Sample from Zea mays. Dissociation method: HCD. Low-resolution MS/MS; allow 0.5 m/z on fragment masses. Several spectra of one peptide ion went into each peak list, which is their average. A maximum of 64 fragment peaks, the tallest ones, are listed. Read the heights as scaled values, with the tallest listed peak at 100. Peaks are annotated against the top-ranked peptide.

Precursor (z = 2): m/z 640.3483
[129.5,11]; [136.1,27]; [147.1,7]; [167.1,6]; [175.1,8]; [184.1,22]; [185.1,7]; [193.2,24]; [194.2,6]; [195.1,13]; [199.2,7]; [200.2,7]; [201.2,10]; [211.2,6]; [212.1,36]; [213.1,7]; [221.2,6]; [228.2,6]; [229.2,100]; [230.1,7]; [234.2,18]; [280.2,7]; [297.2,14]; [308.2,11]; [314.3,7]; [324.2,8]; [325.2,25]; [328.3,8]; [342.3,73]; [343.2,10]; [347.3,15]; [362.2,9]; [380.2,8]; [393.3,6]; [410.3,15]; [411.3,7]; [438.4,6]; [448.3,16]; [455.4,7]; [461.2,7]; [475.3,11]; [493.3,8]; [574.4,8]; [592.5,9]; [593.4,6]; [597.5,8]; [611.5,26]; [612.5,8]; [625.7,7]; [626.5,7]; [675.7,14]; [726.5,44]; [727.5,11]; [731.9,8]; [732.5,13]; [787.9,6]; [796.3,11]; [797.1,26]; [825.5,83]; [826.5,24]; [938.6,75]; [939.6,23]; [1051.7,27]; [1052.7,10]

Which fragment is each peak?
imm(Y): 136.1
y1: 147.1
a2: 201.2
b2-H2O: 211.2
b2-NH3: 212.1
b2: 229.2
y2: 234.2
a3: 314.3
b3-H2O: 324.2
b3-NH3: 325.2
b3: 342.3
y3: 347.3
b4-NH3: 438.4
y4: 448.3
b4: 455.4
y5: 611.5
y5 isotope: 612.5
y6: 726.5
y6 isotope: 727.5
y7: 825.5
y7 isotope: 826.5
y8: 938.6
y8 isotope: 939.6
y9: 1051.7
y9 isotope: 1052.7

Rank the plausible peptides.
NNLLVDYTLSK - near certain, 99%

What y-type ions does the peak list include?
y1, y2, y3, y4, y5, y6, y7, y8 and y9.

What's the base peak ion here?
The peak at m/z 229.2 is b2: the first 2 residues (NN), charge 1+.